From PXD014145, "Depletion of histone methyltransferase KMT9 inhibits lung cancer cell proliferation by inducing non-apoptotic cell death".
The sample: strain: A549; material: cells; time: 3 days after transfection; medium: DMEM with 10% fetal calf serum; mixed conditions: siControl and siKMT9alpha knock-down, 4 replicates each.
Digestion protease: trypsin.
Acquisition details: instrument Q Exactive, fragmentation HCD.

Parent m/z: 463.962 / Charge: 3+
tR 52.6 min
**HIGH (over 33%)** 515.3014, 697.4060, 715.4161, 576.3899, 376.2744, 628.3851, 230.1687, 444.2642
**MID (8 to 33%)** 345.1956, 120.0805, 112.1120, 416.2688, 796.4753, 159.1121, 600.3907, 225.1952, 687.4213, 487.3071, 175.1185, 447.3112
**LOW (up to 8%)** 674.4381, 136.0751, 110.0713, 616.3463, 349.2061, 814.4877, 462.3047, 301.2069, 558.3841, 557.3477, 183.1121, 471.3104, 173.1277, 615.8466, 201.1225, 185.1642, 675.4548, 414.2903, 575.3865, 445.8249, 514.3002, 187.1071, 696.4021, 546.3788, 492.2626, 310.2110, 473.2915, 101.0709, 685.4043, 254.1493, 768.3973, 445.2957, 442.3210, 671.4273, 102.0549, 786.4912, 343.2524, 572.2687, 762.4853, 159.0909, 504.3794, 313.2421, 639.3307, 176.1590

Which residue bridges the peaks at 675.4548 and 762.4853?
The gap equals 87.0305 and corresponds to serine (S), which has a residue mass of 87.0320.

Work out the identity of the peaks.
159.1121 [internal-SV-CO], 173.1277 [internal-LS-CO], 183.1121 [internal-LS-H2O], 187.1071 [internal-SV], 201.1225 [internal-LS], 230.1687 [cleaved tag], 345.1956 [b_1], 376.2744 [y_1], 416.2688 [a_2], 444.2642 [b_2], 445.2957 [y_2-H2O], 487.3071 [a_3], 515.3014 [b_3], 558.3841 [y_3-H2O], 576.3899 [y_3], 600.3907 [a_4], 628.3851 [b_4], 675.4548 [y_4], 687.4213 [a_5], 697.4060 [b_5-H2O], 715.4161 [b_5], 762.4853 [y_5], 786.4912 [a_6], 796.4753 [b_6-H2O], 814.4877 [b_6]

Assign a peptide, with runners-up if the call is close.
(tmt)-DVALSVLSK(tmt)
ID confidence: 0.99

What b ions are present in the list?
b1, b2, b3, b4, b5 and b6.

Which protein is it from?
Cell division cycle protein 27 homolog (CDC27, P30260), residues 549 to 557.